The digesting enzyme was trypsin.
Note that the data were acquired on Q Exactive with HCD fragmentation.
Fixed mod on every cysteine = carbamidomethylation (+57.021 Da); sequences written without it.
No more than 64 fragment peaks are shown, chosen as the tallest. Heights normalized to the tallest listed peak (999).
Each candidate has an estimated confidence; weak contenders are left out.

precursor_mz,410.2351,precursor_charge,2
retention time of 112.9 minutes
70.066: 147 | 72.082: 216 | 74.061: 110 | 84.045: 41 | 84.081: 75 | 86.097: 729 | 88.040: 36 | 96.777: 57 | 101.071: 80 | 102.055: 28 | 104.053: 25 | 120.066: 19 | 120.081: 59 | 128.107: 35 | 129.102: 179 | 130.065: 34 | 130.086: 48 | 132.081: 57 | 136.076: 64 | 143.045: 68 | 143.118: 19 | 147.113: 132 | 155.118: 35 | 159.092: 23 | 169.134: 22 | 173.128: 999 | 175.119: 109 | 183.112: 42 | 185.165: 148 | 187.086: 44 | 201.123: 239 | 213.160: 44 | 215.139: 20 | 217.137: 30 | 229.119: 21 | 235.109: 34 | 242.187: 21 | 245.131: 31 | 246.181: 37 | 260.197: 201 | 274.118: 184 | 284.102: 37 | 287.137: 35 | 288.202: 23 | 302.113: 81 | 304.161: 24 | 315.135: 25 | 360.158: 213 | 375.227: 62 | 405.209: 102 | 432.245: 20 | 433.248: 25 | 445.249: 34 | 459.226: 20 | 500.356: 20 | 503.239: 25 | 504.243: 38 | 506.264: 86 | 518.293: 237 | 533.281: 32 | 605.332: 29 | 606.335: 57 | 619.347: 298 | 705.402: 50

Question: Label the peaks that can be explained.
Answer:
ion	m/z
V immonium	72.082
a1	74.061
K-NH3 immonium	84.081
L/I immonium	86.097
D immonium	88.040
M immonium	104.053
y1-H2O	129.102
y1-NH3	130.086
y1	147.113
a2	173.128
b2-H2O	183.112
internal VL-CO	185.165
b2	201.123
internal VL	213.160
internal LM-CO	217.137
internal DL	229.119
y2-H2O	242.187
internal LM	245.131
y2	260.197
internal LMD	360.158
y3	375.227
b4	445.249
internal VLMD	459.226
y4	506.264
y5	619.347

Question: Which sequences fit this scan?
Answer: TVLMDLK
Match probability: 0.99

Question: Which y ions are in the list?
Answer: y1, y2, y3, y4 and y5.

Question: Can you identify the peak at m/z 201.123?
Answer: The peak at m/z 201.123 belongs to b2, i.e. the first 2 residues (TV), charge 1+.

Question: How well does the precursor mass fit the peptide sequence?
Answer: Referenced to the computed m/z of 410.2359, the error is -1.9 ppm.